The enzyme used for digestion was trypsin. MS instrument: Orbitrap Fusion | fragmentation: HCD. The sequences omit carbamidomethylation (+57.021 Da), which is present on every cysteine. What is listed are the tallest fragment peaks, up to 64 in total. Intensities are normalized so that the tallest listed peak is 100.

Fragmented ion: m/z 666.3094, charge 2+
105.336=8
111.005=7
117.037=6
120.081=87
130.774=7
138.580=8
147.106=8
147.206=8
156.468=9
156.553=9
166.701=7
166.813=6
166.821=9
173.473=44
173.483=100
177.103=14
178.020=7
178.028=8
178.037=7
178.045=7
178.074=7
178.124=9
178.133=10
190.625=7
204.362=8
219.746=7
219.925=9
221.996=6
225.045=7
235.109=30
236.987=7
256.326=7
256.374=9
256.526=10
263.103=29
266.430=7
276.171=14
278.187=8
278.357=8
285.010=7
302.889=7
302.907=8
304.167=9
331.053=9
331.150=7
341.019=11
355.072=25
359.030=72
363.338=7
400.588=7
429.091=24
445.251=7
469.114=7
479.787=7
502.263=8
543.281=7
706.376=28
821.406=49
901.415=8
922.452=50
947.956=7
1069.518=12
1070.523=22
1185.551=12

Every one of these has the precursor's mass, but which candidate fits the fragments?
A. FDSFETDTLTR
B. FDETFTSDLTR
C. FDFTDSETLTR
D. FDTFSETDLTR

Option C: FDFTDSETLTR.

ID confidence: 99%
Ion assignments:
* 120.081 = immonium F
* 235.109 = a2
* 263.103 = b2
* 276.171 = y2
* 706.376 = y6
* 821.406 = y7
* 922.452 = y8
* 1069.518 = y9